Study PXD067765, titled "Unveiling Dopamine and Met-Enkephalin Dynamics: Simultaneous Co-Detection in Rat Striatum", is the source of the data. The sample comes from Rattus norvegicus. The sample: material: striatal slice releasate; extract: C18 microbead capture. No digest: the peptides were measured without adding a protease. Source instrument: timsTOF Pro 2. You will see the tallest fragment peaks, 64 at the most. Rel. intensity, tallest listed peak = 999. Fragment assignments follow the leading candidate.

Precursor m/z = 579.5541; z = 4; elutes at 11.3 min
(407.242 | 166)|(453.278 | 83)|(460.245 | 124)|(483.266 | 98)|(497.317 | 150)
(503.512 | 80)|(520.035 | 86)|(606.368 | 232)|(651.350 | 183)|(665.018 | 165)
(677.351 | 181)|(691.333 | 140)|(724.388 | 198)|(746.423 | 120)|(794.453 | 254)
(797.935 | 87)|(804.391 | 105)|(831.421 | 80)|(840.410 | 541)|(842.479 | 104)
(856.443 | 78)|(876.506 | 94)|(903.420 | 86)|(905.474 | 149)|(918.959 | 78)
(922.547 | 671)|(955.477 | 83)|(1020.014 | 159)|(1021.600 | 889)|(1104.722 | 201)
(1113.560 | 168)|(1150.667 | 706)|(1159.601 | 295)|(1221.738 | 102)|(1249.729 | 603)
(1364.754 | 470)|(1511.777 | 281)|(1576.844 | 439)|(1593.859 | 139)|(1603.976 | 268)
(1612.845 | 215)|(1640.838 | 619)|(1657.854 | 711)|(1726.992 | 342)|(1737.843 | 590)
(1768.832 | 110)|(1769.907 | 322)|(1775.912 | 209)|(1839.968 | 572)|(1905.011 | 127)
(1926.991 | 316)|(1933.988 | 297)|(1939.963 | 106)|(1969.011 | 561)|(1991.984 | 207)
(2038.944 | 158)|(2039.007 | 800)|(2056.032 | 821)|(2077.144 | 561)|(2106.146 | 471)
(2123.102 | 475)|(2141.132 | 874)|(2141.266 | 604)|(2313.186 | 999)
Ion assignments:
804.391 y7
407.242 b3 +RHI
606.368 b5 +KA
794.453 b7 +ST
922.547 b8 +K
1021.600 b9 +V
1150.667 b10 +E
1249.729 b11 +V
1364.754 b12 +D
1511.777 b13 +M[Oxidation]
1640.838 b14 +E
1839.968 b16 +KA
1969.011 b17 +E
2056.032 b18 +S
2141.132 y19-H2O
453.278 b8-NH3++
1576.844 b14-CH4SO
1905.011 b17-CH4SO
2039.007 b18-NH3
1020.014 b18-NH3++
1221.738 a11
1612.845 a14
Proposed sequence: RHIKASTKVEVDM[Oxidation]EKAESLQ 0.99
Molecular formula: C97H167N29O34S | Error: -3.4 ppm | Cleavages seen: 13 of 19 | Observed mass: 2314.187 Da